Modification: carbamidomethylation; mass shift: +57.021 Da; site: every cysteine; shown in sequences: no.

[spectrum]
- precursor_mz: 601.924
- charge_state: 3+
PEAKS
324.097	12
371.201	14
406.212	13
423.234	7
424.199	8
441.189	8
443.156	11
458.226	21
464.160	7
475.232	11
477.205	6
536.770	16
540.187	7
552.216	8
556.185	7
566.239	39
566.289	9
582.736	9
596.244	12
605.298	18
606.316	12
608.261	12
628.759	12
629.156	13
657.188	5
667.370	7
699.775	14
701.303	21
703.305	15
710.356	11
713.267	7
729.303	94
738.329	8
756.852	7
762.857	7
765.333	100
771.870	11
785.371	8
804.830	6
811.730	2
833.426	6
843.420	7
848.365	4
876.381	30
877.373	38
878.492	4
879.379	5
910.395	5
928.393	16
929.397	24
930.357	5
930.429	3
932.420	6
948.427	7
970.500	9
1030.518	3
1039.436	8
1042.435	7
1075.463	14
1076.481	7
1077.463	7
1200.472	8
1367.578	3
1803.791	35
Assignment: KGGYCYFYCFSSHK
Probability correct: 0.99
Mods: only the fixed ones
Bond coverage: 7 of 13
Species: Mus musculus
Observed mass: 1802.750 Da
Order not shown by the fragments: K1-Y4, F10-S11, S12-K14
Matched peaks:
y3 371.201
b4 406.212
b5 566.239
parent-NH3(3+) 596.244
y5 605.298
y10(2+) 699.775
a6 701.303
b6 729.303
y6 765.333
b7 876.381
y7-H2O 910.395
y7 928.393
b8 1039.436
y8 1075.463

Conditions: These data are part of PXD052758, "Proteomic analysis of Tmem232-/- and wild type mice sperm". The sample was sourced from Mus musculus. The proteins were cleaved with trypsin. Source instrument: timsTOF Pro. Fragments with a clear isotope pattern were recalculated as singly charged ions.